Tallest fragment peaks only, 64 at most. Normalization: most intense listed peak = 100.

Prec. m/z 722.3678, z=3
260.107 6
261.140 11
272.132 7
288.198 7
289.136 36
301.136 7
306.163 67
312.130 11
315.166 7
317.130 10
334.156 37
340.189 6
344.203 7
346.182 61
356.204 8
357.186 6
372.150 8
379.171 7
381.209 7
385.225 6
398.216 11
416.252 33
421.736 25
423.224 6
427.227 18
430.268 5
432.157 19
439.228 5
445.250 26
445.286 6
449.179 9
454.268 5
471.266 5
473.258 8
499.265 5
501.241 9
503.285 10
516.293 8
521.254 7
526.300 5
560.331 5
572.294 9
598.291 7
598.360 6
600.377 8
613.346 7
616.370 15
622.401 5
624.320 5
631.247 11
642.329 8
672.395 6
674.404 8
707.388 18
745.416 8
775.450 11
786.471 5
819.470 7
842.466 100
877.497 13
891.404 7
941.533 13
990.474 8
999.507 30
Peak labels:
416.252 → y4
503.285 → y5
616.370 → y6
745.416 → y7
842.466 → y8
421.736 → y8^2
941.533 → y9
471.266 → y9^2
334.156 → b2
449.179 → b3
598.360 → y6-H2O
306.163 → a2
340.189 → int. PEL
Assignment: WFDTNYHFIVPELSPATK (confidence 0.90)
Mods: none
Elemental formula: C104H145N23O28
Calculated mass: 2164.0629 Da
Precursor mass error: +8.6 ppm
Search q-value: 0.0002
Order taken from the database: W1-F2, T4-I9, P15-K18

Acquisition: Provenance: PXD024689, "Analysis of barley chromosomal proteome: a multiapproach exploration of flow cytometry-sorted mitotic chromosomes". Sample species: Hordeum vulgare. Experimental condition: strain: Morex. The protease used was trypsin. Mass spectrometer: maXis.